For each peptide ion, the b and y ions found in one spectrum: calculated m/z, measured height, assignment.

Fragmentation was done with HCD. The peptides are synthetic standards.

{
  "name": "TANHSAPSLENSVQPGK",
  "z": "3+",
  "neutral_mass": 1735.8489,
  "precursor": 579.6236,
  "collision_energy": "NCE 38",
  "mass": [147.113,173.092,204.134,301.187,340.162,383.678,424.194,429.246,511.226,528.314,582.263,615.346,679.316,729.389,766.348,858.432,879.432,1008.474],
  "h": [11,4,21,100,2,2,9,4,15,4,33,7,2,9,13,4,5,4],
  "ion": ["y1","b2","y2","y3","b7++","b8++","b4","y4","b5","y5","b6","y6","b7","y7","b8","y8","b9","b10"]
}

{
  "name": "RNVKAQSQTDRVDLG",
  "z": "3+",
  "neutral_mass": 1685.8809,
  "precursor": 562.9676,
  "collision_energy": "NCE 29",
  "mass": [189.123,285.180,304.150,349.209,370.220,392.725,456.754,498.315,507.278,559.320,564.791,569.352,642.842,659.341,674.347,692.376,697.410,749.890,775.394,806.432,903.453,990.485],
  "h": [27,18,5,18,59,18,23,32,5,27,23,23,23,9,32,14,23,100,95,9,36,82],
  "ion": ["y2","b5++","y3","b6++","b3","b7++","b8++","b4","b9++","y5","b10++","b5","b11++","y12++","y6","b12++","b6","b13++","y7","b14++","y8","y9"]
}

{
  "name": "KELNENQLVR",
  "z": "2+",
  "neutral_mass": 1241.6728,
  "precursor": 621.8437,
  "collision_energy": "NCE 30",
  "mass": [175.119,258.145,274.187,371.229,387.271,428.712,436.733,485.272,493.275,515.330,557.796,614.314,629.373,728.357,758.416,856.416,872.458,969.500,985.543,1068.568,1114.585],
  "h": [32,15,12,18,11,2,2,4,3,9,1,5,37,2,30,4,60,5,100,6,71],
  "ion": ["y1","b2","y2","b3","y3","b7++","y7++","b4","y8++","y4","y9++","b5","y5","b6","y6","b7","y7","b8","y8","b9","y9"]
}

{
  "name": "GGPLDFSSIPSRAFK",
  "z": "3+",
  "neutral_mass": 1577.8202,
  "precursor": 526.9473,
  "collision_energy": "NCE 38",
  "mass": [115.050,147.113,183.113,212.103,294.181,325.187,353.206,365.218,409.748,440.214,496.780,521.319,570.314,608.352,627.828,684.370,705.404,818.488,905.520,992.552,1139.621,1254.648],
  "h": [3,4,1,19,2,1,24,1,1,1,4,1,3,7,4,3,100,6,9,10,1,1],
  "ion": ["b2","y1","y3++","b3","y2","b4","y6++","y3","y7++","b5","y9++","y4","y10++","y5","y11++","y12++","y6","y7","y8","y9","y10","y11"]
}

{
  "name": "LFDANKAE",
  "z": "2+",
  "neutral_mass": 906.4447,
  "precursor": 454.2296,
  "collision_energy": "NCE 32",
  "mass": [148.060,219.098,261.160,347.193,376.187,461.235,532.273,647.299,760.399,794.368],
  "h": [10,4,20,36,9,18,28,100,2,36],
  "ion": ["y1","y2","b2","y3","b3","y4","y5","y6","b7","y7"]
}